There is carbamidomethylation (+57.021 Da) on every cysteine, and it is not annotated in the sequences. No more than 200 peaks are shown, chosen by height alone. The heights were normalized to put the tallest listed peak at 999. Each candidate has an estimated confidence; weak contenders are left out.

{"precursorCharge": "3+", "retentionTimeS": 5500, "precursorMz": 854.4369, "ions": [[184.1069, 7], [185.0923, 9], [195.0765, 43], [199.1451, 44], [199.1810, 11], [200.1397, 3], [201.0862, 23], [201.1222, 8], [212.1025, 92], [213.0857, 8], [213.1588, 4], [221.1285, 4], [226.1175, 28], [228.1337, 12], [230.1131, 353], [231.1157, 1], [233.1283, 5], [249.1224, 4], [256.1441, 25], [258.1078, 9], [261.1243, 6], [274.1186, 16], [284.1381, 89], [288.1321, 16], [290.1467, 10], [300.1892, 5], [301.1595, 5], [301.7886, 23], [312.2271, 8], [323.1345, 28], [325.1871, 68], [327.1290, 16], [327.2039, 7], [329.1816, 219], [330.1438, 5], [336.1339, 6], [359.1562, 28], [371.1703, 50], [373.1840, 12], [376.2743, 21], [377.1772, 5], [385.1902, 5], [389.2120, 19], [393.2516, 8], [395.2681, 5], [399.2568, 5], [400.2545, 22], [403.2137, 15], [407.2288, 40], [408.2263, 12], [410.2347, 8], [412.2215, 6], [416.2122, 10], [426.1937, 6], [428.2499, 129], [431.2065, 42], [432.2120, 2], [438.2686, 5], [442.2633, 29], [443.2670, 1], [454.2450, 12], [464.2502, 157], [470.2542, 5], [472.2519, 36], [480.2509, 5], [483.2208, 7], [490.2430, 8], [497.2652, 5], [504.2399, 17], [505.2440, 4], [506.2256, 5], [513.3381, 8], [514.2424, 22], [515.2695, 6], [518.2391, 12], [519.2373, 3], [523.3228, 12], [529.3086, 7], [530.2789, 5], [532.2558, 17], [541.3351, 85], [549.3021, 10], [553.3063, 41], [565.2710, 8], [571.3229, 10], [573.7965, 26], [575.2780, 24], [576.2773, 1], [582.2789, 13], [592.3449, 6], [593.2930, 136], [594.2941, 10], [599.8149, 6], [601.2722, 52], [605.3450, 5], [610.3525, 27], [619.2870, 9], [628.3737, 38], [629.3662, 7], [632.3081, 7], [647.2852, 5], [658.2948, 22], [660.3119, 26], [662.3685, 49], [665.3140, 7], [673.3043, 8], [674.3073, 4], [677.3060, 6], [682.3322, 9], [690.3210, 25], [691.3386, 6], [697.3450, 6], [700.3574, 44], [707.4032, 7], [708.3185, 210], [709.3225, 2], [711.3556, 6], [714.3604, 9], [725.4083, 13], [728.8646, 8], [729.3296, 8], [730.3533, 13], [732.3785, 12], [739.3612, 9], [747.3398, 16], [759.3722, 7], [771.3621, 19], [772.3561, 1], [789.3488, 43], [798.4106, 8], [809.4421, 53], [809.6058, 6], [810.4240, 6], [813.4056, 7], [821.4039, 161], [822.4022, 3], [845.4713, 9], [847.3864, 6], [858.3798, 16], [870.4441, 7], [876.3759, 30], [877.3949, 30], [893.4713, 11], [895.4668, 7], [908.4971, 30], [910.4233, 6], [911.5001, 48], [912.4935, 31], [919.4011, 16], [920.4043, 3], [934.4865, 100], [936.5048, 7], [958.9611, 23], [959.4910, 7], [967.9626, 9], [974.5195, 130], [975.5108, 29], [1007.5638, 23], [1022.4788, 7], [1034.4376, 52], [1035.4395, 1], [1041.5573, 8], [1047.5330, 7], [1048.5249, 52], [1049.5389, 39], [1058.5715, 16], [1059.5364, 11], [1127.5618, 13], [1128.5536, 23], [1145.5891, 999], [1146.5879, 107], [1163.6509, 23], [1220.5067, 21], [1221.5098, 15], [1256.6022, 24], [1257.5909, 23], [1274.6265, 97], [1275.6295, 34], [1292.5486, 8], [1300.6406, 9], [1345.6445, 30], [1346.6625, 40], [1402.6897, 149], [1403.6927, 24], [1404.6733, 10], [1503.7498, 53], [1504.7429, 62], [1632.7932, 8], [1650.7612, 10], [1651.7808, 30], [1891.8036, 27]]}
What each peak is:
185.0923 SP internal
200.1397 QV-CO internal
201.0862 AE internal
201.1222 IS internal
212.1025 b2-H2O
213.0857 b2-NH3
213.1588 VI internal
221.1285 FT-CO internal
228.1337 QV internal
230.1131 b2
231.1157 b2 isotope
233.1283 PY-CO internal
249.1224 FT internal
256.1441 PW-CO internal
258.1078 GAE internal
261.1243 PY internal
284.1381 PW internal
300.1892 VIS internal
312.2271 VVI internal
325.1871 PNL internal
327.2039 QVV internal
329.1816 b3
359.1562 TGAE internal
371.1703 SPW internal
399.2568 VVIS internal
400.2545 a4
407.2288 y3
410.2347 b4-H2O
428.2499 b4
431.2065 PWF internal
432.2120 PWF internal isotope
438.2686 PNLI internal
464.2502 y4
513.3381 a5
518.2391 SPWF internal
523.3228 b5-H2O
532.2558 PWFT internal
541.3351 b5
575.2780 y5-H2O
576.2773 y5-H2O isotope
593.2930 y5
594.2941 y5 isotope
610.3525 b6-H2O
628.3737 b6
660.3119 PWFTGA internal
707.4032 b7-H2O
708.3185 y6
709.3225 y6 isotope
821.4039 y7
822.4022 y7 isotope
910.4233 y16-NH3^2+
911.5001 b8
934.4865 y8
958.9611 y17-NH3^2+
1048.5249 y9
1058.5715 b9
1127.5618 y10-H2O
1128.5536 y10-NH3
1145.5891 y10
1146.5879 y10 isotope
1256.6022 y11-H2O
1274.6265 y11
1275.6295 y11 isotope
1402.6897 y13
1403.6927 y13 isotope
1503.7498 y14
1504.7429 y14 isotope
1632.7932 y15-H2O
Peptide call: TQVVISPWFTGAEPNLIDEGPYK
ID confidence: near certain, 99%
Next best: none
Modifications: none | Molecular formula: C119H177N27O36 | Theoretical neutral mass: 2560.2850 Da | Intensity explained: 67% | Cleavages seen: 17 of 22 | Protein match: Uncharacterized protein (SMACR_02786, A0A8S9A0Z6) | Position in protein: 220-242 | Organism: Sordaria macrospora
Looks chimeric with: VVSWVVPQLM(ox)DAWDNDSVDVDR (3+), giving b2 199.1451, y2 290.1467, y3 389.2120, b4 472.2519, y4 504.2399, b5 571.3229, y9 1034.4376, y16 1891.8036

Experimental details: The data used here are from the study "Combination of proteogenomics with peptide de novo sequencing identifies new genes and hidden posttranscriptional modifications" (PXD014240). The sample was prepared from Sordaria macrospora. Experimental condition: strain: R19027 (wild type); genotype: wild type; genome: PRJNA391581; material: mycelium; time: 7 days; medium: BMM liquid medium; method: trypsin digestion, pH 8. Digested with trypsin.